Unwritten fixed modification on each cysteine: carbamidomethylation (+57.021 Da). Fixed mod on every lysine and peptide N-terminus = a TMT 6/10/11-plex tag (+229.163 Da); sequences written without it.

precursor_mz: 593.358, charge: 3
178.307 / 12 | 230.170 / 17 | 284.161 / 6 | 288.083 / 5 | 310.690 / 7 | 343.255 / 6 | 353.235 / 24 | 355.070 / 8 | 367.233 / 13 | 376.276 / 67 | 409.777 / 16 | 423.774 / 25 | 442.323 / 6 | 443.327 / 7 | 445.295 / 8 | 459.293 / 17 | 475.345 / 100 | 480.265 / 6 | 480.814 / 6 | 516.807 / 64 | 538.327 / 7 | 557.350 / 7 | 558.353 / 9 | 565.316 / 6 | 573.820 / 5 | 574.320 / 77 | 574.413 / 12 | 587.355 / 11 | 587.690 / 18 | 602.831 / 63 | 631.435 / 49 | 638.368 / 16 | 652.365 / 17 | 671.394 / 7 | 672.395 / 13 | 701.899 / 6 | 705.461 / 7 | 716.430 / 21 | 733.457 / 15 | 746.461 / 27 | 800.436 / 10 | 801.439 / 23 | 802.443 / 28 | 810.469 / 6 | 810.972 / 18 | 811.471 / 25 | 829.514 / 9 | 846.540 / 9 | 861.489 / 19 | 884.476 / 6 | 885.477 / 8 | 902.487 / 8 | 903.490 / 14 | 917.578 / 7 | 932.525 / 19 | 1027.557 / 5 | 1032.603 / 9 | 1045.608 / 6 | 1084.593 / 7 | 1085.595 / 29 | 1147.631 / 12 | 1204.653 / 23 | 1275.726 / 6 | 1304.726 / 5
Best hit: RYAILADDGVVK - 99%
Elemental formula: C75[13C]8H138N18[15N]2O22
Backbone bonds with an ion: 9 of 11
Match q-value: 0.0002
From protein: Peroxiredoxin-2E, chloroplastic (PRXIIE, Q949U7)
Species: Arabidopsis thaliana
Observed mass: 1777.052 Da
Residues whose order the peaks leave open: R1-A3
Fragment matches: [(230.170, "whole tag"), (288.083, "int DDG"), (310.690, "b3 2+"), (367.233, "b4 2+"), (376.276, "y1"), (423.774, "b5 2+"), (459.293, "b6 2+"), (475.345, "y2"), (516.807, "b7 2+"), (565.316, "b8-H2O 2+"), (574.320, "b8 2+"), (574.413, "y3"), (587.355, "parent-H2O 3+"), (587.690, "parent-H2O 3+ isotope"), (602.831, "b9 2+"), (631.435, "y4"), (652.365, "b10 2+"), (701.899, "b11 2+"), (705.461, "a4"), (716.430, "b4-NH3"), (733.457, "b4"), (746.461, "y5"), (829.514, "b5-NH3"), (846.540, "b5"), (861.489, "y6"), (917.578, "b6"), (932.525, "y7"), (1032.603, "b7"), (1045.608, "y8"), (1147.631, "b8"), (1204.653, "b9")]

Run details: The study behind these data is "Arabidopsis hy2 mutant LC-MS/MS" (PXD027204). Source organism: Arabidopsis thaliana. The sample: strain: Col-4; material: seedlings; genotype: wild type; medium: half-strength Murashige and Skoog, 1% sucrose, agar; fraction: 5. Proteins were proteolysed with trypsin. Which instrument and fragmentation? Orbitrap Fusion Lumos and HCD.